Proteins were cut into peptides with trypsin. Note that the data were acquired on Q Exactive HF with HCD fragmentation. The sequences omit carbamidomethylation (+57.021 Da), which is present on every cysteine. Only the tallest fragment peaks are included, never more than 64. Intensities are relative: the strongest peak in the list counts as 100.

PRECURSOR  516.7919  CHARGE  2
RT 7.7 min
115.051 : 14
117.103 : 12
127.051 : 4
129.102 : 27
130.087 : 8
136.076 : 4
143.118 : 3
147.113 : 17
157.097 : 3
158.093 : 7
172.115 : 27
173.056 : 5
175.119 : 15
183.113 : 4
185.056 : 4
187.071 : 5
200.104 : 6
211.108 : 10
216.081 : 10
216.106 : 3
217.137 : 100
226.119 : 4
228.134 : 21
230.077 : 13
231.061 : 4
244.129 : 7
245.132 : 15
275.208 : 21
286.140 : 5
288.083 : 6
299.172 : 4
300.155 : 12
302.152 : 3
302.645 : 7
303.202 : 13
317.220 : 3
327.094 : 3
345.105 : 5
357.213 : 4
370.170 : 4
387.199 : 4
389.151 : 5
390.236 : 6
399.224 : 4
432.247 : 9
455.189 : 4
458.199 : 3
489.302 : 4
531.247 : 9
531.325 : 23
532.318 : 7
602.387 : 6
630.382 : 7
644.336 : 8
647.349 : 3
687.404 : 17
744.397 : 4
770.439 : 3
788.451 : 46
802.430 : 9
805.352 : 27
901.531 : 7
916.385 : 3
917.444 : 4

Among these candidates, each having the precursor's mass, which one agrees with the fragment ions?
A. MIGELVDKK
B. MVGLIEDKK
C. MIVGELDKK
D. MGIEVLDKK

Result: A, MIGELVDKK.

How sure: very strong, 99%
Assignments:
- y1-18, 129.102
- y1-17, 130.087
- y1, 147.113
- a2, 217.137
- b2, 245.132
- y2, 275.208
- IGE internal, 300.155
- b3, 302.152
- y6-18^2, 357.213
- y3, 390.236
- GELV internal, 399.224
- y4, 489.302
- y5, 602.387
- y7-18, 770.439
- y7, 788.451
- y8, 901.531